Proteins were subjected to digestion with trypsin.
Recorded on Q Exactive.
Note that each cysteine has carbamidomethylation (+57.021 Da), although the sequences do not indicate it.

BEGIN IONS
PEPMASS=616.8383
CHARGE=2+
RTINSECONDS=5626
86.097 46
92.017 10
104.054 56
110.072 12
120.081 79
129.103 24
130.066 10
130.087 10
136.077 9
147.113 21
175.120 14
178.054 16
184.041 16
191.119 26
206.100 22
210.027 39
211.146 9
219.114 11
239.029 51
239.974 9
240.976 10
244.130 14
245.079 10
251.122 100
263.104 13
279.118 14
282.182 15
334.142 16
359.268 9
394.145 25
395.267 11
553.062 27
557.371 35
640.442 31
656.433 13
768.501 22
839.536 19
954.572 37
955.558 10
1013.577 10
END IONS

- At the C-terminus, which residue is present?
  Lysine [K].

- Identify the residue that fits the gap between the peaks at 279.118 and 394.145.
  Spacing 115.027 -> aspartate (D), residue mass 115.027.

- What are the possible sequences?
  * MFDAGAPAILVK (prob. 99%)

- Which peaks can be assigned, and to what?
  147.113 y1 | 359.268 y3 | 640.442 y6 | 768.501 y8 | 839.536 y9 | 954.572 y10 | 279.118 b2 | 394.145 b3 | 129.103 y1-H2O | 130.087 y1-NH3 | 251.122 a2 | 263.104 int(FD) | 282.182 int(PAI) | 334.142 int(FDA) | 395.267 int(PAIL) | 86.097 imm(L/I) | 104.054 imm(M) | 120.081 imm(F)

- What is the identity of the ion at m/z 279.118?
  Identity of m/z 279.118: b2 - the first 2 residues (MF), charge 1+.

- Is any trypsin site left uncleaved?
  Zero.